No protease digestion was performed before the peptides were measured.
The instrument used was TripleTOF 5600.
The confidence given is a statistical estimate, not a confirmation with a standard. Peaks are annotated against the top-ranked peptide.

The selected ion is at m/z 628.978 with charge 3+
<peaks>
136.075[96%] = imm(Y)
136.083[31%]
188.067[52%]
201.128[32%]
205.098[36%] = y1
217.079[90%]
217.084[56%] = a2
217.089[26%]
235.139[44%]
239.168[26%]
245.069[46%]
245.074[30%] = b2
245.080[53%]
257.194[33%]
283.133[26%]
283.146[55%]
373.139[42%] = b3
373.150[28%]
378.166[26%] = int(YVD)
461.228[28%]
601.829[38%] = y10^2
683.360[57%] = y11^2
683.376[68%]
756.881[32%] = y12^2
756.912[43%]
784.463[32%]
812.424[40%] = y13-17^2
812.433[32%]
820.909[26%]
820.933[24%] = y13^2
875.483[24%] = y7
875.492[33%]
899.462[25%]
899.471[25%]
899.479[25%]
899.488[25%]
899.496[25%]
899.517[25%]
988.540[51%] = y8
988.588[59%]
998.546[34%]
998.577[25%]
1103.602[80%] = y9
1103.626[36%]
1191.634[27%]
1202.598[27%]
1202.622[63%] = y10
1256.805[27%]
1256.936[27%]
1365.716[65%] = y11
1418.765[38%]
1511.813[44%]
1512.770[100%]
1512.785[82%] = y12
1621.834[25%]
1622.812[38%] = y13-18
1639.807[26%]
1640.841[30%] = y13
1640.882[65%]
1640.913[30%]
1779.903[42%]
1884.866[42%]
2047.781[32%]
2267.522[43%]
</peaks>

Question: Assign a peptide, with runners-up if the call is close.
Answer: DEQFYVDLGRKETVW (0.99)

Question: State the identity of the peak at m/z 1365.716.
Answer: m/z 1365.716 represents y11, namely the last 11 residues (YVDLGRKETVW), charge 1+.

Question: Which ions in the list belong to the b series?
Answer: b2 and b3.